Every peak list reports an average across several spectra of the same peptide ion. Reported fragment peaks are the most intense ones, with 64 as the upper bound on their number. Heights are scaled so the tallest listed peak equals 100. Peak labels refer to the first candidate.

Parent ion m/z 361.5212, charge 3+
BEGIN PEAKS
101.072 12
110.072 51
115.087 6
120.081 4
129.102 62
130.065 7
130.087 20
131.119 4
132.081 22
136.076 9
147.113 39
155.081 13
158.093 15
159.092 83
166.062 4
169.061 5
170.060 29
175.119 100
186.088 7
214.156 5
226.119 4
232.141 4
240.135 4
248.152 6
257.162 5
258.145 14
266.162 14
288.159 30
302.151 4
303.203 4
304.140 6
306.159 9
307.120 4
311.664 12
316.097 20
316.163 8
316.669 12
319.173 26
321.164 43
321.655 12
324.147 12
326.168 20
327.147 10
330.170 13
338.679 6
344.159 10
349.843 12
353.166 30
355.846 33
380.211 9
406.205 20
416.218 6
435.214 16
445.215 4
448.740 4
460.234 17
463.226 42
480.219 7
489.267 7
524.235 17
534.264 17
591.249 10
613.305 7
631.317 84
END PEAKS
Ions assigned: 175.119: y1 +R, 319.173: y3 +GS, 406.205: y4 +S, 463.226: y5 +G, 534.264: y6 +A, 631.317: y7 +P, 316.163: y7^2+, 380.211: y8^2+ +K, 448.740: y9^2+ +H, 324.147: b2 +WH, 158.093: y1-NH3, 445.215: y5-H2O, 613.305: y7-H2O, 435.214: b3-NH3, 355.846: precursor-NH3^3+, 226.119: int. PAG, 266.162: int. HK, 110.072: imm H, 159.092: imm W
Best hit: WHKPAGSGSR
Certainty: 99%
Could also be: none
Formula: C47H71N17O13; Intensity explained: 48%

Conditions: Sample: Escherichia coli. Fragmentation by HCD.